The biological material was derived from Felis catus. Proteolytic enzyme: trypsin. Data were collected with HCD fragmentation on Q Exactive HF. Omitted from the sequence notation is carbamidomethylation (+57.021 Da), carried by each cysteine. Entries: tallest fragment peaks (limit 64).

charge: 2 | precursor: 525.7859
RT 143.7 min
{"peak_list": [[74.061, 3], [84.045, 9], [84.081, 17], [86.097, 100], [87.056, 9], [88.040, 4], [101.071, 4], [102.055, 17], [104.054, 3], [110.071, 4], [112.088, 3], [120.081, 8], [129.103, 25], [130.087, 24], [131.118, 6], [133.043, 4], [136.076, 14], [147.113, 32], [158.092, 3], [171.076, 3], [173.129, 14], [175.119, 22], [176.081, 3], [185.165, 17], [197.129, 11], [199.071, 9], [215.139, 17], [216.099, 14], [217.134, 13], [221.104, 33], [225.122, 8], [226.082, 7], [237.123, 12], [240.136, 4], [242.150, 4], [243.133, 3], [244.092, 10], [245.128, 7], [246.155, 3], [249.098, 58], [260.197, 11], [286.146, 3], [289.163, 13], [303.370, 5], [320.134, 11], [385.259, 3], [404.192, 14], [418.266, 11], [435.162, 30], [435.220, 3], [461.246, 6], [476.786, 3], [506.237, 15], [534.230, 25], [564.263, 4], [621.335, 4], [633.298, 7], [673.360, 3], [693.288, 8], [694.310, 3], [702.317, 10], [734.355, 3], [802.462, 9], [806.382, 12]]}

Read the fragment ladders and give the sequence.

Precursor (2+) at m/z 525.7859: neutral mass 1049.557 Da.

y series | from C-terminus | start H2O + H+ (19.018):
y1 147.113: +128.095 = K
y2 260.197: +113.084 = L/I
y4 418.266: +158.069 = a gap consistent with A + S, or G + T
y(n) 802.462: +384.196 = residues left unassigned
Remainder from the last y ion to MH+: 248.10 = a gap consistent with F + T, or M(+15.99) + T

b ions in order from the N-terminus, measured from a proton (1.007):
b2 249.098: +248.091 = a gap consistent with M(+15.99) + T
b3 320.134: +71.036 = A
b4 435.162: +115.028 = D
b5 534.230: +99.068 = V
b6 633.298: +99.068 = V

The steps fix [gap 248.091]ADVV[gap 158.069]LK, where a mass stands for residues that they leave open. L stands for leucine or isoleucine, which have the same mass.

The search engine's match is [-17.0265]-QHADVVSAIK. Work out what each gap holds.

248.091 Da is [-17.0265]-QH, whose residues add up to 248.091.
158.069 Da is SA, whose residues add up to 158.069.
Its calculated mass is 1049.551 Da, and the precursor gives 1049.557.

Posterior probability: 99%
Interpreted peaks: imm L/I (86.097) | b2 (249.098) | a2 (221.104) | y1 (147.113) | b4 (435.162) | b5 (534.230) | y1-18 (129.103) | y1-17 (130.087) | imm K-17 (84.081) | a5 (506.237) | y4 (418.266) | y2 (260.197) | b3 (320.134) | b7-18 (702.317) | y8 (802.462) | a1 (84.045) | b6 (633.298) | imm H (110.071) | imm D (88.040) | imm Q (101.071)